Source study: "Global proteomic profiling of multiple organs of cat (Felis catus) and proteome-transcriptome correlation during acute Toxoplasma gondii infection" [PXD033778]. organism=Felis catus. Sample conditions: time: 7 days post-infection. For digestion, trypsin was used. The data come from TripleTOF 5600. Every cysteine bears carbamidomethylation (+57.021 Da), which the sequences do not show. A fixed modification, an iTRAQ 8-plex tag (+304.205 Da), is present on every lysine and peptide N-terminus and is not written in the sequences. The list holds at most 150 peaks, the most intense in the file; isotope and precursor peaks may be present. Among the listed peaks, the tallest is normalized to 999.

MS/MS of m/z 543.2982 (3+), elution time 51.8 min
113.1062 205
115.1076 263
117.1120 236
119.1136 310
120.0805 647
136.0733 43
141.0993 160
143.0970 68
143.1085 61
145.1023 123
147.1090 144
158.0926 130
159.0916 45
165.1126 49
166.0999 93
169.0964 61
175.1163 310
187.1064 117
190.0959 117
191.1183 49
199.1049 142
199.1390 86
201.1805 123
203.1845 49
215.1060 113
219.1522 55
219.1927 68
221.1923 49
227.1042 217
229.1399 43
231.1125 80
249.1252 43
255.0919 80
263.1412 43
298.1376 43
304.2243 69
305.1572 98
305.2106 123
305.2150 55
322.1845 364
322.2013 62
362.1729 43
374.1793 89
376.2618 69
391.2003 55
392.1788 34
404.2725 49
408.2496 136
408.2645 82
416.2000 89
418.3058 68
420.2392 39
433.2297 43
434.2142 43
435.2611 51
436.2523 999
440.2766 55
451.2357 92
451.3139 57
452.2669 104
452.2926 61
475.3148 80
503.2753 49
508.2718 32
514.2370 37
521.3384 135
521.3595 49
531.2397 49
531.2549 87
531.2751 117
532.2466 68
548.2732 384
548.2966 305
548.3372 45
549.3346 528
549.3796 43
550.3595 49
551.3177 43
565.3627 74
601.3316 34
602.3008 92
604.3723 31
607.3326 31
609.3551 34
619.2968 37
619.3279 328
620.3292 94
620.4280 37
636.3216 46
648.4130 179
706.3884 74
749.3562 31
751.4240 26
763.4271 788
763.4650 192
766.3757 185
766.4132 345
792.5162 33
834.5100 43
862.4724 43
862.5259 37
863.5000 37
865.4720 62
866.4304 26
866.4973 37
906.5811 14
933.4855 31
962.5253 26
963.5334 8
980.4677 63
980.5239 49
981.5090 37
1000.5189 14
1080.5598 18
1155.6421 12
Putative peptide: MLVDVFAPEFR (99%)
PTMs: only the fixed ones | Elemental formula: C69[13C]7H118N17[15N]O19S | Precursor error: -1.2 ppm | Bond coverage: 10 of 10 | Protein match: WASH complex subunit 4 (WASHC4, A0ABI7ZMX8) | Protein's organism: Felis catus | Neutral mass: 1626.873 Da
Assigned peaks: 113.11 [tag reporter], 115.11 [tag reporter], 117.11 [tag reporter], 119.11 [tag reporter], 158.09 [y1-NH3], 169.10 [internal AP], 175.12 [y1], 298.14 [internal APE], 305.16 [y2-NH3], 305.21 [whole tag], 322.18 [y2], 408.26 [a1], 433.23 [y7++], 436.25 [b1], 451.24 [y3], 521.34 [a2], 531.25 [y4-NH3], 531.28 [y9-H2O++], 548.27 [y4], 549.33 [b2], 602.30 [y5-NH3], 619.33 [y5], 620.33 [y5 M+1], 648.41 [b3], 749.36 [y6-NH3], 763.43 [b4], 766.38 [y6], 865.47 [y7], 980.47 [y8]